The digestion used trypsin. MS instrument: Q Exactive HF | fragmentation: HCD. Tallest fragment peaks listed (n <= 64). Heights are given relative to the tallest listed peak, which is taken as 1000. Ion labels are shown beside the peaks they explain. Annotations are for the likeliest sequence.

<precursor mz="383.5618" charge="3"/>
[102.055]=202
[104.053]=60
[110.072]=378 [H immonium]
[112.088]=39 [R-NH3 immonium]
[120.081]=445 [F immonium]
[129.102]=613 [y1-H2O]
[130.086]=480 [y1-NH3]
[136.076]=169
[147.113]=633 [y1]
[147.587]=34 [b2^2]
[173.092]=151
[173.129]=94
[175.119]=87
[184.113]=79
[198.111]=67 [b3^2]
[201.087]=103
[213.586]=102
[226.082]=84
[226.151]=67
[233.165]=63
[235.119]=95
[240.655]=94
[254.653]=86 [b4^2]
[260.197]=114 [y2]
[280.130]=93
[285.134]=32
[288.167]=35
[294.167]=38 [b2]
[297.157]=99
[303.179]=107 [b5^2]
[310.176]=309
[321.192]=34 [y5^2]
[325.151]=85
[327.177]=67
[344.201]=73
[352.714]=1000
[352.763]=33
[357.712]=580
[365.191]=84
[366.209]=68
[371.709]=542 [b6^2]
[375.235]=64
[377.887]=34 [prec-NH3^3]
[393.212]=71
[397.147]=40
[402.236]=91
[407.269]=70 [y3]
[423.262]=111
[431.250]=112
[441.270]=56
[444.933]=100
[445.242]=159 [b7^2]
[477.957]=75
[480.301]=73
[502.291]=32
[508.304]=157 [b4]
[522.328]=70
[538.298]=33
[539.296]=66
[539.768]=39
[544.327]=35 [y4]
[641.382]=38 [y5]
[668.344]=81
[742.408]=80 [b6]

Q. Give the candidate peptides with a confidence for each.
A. HRTLPHFIK
Reliability: 99%

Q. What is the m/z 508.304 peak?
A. What appears at m/z 508.304 is b4, namely the first 4 residues (HRTL), charge 1+.

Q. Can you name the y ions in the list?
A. y1, y2, y3, y4 and y5.

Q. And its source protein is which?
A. DNA-directed RNA polymerase II subunit RPB1 (Polr2a, P08775), residues 804 to 812.

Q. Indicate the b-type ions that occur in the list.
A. b2, b3, b4, b5, b6 and b7.